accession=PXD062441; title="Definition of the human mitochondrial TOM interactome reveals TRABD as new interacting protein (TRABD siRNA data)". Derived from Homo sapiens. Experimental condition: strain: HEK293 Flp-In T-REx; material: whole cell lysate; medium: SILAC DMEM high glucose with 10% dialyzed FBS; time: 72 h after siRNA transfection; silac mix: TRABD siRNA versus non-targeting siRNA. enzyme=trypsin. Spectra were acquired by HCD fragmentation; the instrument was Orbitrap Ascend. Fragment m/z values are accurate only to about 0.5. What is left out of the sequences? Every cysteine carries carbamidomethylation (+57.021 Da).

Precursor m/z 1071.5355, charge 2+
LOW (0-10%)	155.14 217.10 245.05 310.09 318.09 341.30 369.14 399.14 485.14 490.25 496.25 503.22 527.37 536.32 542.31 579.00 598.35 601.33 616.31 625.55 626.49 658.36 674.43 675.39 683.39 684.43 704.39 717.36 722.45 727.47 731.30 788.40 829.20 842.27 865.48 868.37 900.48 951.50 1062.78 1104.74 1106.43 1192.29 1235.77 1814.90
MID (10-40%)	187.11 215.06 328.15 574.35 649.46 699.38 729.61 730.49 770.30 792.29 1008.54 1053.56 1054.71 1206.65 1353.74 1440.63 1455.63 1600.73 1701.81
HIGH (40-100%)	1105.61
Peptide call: TIIITCSFTPGSCTLTAYK[Label:13C(6)15N(2)]
Confidence: confident, 99%
Error: -3.0 ppm
Source protein: Pre-mRNA-processing-splicing factor 8 (PRPF8, Q6P2Q9)
Protein positions: 2211-2229
Species: Homo sapiens
Stretches of unproven order: T1-I2, S12-C13, T14-L15, T16-A17
Explained peaks:
| m/z | ion |
|---|---|
| 1105.61 | y10 |
| 215.06 | b2 |
| 328.15 | b3 |
| 1206.65 | y11 |
| 1440.63 | y13 |
| 187.11 | a2 |
| 1701.81 | y15 |
| 1600.73 | y14 |
| 1008.54 | y9 |
| 1353.74 | y12 |
| 542.31 | b5 |
| 674.43 | a6 |
| 1062.78 | precursor-H2O++ |
| 318.09 | y2 |
| 684.43 | b6-H2O |
| 1814.90 | y16 |
| 490.25 | y4 |
| 704.39 | y6 |
| 951.50 | y8 |
| 155.14 | y1 |
| 1106.43 | y10 iso1 |